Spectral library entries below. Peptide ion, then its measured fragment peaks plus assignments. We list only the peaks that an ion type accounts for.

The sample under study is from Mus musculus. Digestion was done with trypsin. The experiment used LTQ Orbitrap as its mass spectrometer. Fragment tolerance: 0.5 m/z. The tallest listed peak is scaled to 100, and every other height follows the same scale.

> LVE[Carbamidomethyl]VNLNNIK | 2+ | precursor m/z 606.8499
1066.7, 7 b9
1001.6, 28 y8 13C
1000.6, 67 y8
839.5, 4 b7
815.6, 32 y7 13C
814.6, 100 y7
725.6, 7 b6
716.5, 19 y6 13C
715.5, 68 y6
708.5, 4 b6-NH3
598.1, 32 precursor-H2O(2+)
550.6, 20 y9(2+)
500.9, 48 y8(2+)
498.4, 20 b4
492.0, 60 y8-H2O(2+)
489.4, 5 y4 13C
488.4, 24 y4
400.2, 10 b3 13C
399.2, 60 b3
374.3, 6 y3
213.1, 9 b2
185.1, 7 a2
Assignment confidence: 0.90